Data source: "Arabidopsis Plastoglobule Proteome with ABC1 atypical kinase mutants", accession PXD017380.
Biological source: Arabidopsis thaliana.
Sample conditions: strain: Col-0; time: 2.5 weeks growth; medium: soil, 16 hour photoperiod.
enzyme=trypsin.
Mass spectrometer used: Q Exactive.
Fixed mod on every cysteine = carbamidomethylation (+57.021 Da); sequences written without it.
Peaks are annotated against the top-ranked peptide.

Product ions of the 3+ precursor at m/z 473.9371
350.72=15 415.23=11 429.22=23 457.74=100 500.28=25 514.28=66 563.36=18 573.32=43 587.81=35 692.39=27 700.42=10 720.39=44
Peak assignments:
563.36	y5
700.42	y6 +H
350.72	y6(2+)
573.32	b5
720.39	b6 +F
429.22	b7(2+) +H
457.74	b8(2+) +G
514.28	b9(2+) +L
587.81	b10(2+) +F
692.39	a6
Putative peptide: RVPYGFHGLFVK (99%)
Share of listed intensity explained: 91% | Bond coverage: 6 of 11 | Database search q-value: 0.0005 | Observed mass: 1418.789 Da | Stretches of unproven order: R1-G5, V11-K12